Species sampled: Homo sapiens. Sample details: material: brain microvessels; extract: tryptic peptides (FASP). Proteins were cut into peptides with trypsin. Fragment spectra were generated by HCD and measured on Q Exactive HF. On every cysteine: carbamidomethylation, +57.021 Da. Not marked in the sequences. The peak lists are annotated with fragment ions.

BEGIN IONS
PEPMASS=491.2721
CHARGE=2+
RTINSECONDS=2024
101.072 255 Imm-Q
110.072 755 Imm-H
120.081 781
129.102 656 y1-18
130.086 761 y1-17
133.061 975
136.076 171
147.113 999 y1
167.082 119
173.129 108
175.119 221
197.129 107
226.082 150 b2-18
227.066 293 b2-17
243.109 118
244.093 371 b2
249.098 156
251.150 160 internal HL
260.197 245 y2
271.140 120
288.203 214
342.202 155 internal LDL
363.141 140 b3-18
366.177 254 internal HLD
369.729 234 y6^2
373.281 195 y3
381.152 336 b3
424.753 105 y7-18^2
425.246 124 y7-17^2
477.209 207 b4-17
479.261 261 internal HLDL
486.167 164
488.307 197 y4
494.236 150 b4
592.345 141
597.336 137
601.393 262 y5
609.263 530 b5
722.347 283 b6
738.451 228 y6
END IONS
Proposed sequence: DQHLDLLK, high, 99%
Formula: C43H72N12O14 | Share of listed intensity explained: 70% | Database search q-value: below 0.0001 | Source protein: Laminin subunit beta-2 (LAMB2, P55268) | Protein's organism: Homo sapiens | Precursor neutral mass: 980.530 Da | Termini: one end was not made by the enzyme | Residues the ladder does not order: D1-Q2